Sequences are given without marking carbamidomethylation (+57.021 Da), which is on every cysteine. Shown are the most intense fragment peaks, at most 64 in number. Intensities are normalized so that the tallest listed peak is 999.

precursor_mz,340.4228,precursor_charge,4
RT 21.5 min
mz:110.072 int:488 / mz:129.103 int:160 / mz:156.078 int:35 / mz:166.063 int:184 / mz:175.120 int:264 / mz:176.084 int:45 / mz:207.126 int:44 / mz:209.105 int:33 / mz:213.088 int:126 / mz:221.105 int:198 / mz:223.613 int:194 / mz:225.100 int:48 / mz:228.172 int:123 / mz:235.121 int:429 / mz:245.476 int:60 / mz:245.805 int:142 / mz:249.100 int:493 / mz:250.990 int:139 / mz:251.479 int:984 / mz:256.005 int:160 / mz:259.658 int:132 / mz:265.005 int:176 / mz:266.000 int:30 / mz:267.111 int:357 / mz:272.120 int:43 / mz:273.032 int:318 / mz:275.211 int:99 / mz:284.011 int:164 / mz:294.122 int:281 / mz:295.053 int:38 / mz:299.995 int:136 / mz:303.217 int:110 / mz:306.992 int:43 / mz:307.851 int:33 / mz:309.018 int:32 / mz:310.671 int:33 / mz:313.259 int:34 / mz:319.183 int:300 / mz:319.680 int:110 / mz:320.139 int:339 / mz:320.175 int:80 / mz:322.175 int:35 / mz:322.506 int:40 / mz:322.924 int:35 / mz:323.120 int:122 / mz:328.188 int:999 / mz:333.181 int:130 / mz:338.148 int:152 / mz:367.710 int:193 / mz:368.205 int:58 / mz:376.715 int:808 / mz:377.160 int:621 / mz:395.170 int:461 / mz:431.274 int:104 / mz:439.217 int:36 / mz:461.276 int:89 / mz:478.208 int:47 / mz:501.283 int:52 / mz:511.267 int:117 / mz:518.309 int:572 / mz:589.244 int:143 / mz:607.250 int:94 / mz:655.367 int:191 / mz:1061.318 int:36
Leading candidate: EHAGPDPHSQKR (confidence 0.99)
Mods: none; Explained intensity: 71%; Bond coverage: 9 of 11; Organism: Homo sapiens; Order not fixed by the main ion series: E1-H2, P5-D6
Labelled peaks: 110.072 = H immonium, 175.120 = y1, 207.126 = internal PH-CO, 209.105 = internal HA, 213.088 = internal PD, 225.100 = internal HS, 235.121 = internal PH, 249.100 = b2-H2O, 251.479 = y6^3+, 259.658 = y4^2+, 267.111 = b2, 303.217 = y2, 319.183 = y5-H2O^2+, 320.139 = b3-H2O, 322.175 = y8^3+, 322.506 = y8^3+ iso1, 328.188 = y5^2+, 338.148 = b3, 367.710 = y6-H2O^2+, 368.205 = y6-NH3^2+, 376.715 = y6^2+, 377.160 = b4-H2O, 395.170 = b4, 431.274 = y3, 501.283 = y4-NH3, 511.267 = y9^2+, 518.309 = y4, 589.244 = b6-H2O, 607.250 = b6, 655.367 = y5

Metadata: Sample: Homo sapiens. The peptides come from proteins digested with trypsin. How were the ions fragmented? By HCD.